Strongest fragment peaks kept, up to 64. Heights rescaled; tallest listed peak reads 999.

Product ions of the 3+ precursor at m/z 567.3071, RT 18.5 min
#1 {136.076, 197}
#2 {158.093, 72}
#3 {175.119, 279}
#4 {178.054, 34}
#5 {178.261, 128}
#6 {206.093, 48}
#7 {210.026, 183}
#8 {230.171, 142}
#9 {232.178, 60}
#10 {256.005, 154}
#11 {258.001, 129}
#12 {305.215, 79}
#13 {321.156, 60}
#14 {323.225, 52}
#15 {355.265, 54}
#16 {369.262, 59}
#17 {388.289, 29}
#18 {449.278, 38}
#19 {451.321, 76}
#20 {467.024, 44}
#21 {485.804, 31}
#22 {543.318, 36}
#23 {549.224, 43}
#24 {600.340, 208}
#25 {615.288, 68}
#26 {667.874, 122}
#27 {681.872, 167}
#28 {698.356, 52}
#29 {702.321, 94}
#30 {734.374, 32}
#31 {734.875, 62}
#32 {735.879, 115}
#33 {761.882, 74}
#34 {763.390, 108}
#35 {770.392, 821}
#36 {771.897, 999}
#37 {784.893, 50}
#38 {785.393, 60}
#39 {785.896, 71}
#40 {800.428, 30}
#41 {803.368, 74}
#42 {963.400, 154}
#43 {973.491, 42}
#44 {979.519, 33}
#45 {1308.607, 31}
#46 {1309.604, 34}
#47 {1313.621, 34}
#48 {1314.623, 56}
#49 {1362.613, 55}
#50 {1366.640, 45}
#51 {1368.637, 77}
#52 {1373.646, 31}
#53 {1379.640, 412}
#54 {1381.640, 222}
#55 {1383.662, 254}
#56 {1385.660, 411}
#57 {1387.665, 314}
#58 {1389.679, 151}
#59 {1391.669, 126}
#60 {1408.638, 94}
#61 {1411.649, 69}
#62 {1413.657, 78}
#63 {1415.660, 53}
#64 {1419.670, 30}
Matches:
#1 [TMTpro]-K[TMTpro]C[Carbamidomethyl]TSGGYYR, probability 0.99
Precursor mass error: -0.8 ppm | Intensity explained: 20% | Species: Mus musculus | Measured neutral mass: 1698.899 Da | Stretches of unproven order: none
Ions assigned: 136.076 (immonium Y), 158.093 (y1-17), 175.119 (y1), 305.215 (whole tag), 321.156 (y2-17), 369.262 (b1(2+)), 449.278 (b2(2+)), 543.318 (b4(2+)), 600.340 (b6(2+)), 615.288 (y5), 681.872 (b7(2+)), 702.321 (y6), 803.368 (y7), 963.400 (y8)

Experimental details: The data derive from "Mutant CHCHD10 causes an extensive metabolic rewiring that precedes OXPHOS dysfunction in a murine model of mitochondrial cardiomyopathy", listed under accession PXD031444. Biological source: Mus musculus. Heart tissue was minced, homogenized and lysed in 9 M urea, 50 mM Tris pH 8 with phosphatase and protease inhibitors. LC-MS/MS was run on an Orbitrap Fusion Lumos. Sample conditions: material: heart. The proteins were cleaved with trypsin. How were the spectra acquired? On Orbitrap Fusion Lumos, using HCD.